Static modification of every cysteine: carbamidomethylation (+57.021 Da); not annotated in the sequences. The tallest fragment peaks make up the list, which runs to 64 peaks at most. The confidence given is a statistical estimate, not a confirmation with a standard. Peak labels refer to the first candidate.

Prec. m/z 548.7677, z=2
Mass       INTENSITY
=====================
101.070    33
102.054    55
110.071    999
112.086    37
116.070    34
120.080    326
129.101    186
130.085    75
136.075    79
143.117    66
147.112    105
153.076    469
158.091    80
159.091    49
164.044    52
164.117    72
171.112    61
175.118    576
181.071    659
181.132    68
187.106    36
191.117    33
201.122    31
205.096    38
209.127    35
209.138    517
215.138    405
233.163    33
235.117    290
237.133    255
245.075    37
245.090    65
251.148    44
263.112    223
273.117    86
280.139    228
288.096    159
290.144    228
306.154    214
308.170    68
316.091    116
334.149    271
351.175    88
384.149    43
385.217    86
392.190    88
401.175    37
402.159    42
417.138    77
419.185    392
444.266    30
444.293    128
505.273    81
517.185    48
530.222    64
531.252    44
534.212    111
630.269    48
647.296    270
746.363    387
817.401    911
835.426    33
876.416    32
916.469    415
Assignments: 175.118 y(1) +R, 290.144 y(2) +D, 419.185 y(3) +E, 534.212 y(4) +D, 647.296 y(5) +L, 746.363 y(6) +V, 817.401 y(7) +A, 916.469 y(8) +V, 181.071 b(1) +(carb)-H, 280.139 b(2) +V, 351.175 b(3) +A, 158.091 y(1)-NH3, 273.117 y(2)-NH3, 401.175 y(3)-H2O, 402.159 y(3)-NH3, 517.185 y(4)-NH3, 630.269 y(5)-NH3, 153.076 a(1), 143.117 int VA-CO, 171.112 int VA, 245.075 int DE, 102.054 immonium E, 110.071 immonium H, 112.086 immonium R-NH3
What it could be:
1. (carb)-HVAVLDEDR: strong, 90%
Calculated mass: 1095.5309 Da | Precursor mass error: -9.1 ppm | Explained intensity: 58% | Bond coverage: 8 of 8 | Source protein: Hexokinase-3 (HK3, P52790)

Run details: Sampled organism(s): Homo sapiens. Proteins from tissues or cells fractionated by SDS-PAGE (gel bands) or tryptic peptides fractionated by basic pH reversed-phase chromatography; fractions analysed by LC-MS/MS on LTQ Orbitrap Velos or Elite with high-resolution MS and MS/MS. Digestion protease: trypsin. Fragment ions were generated by HCD.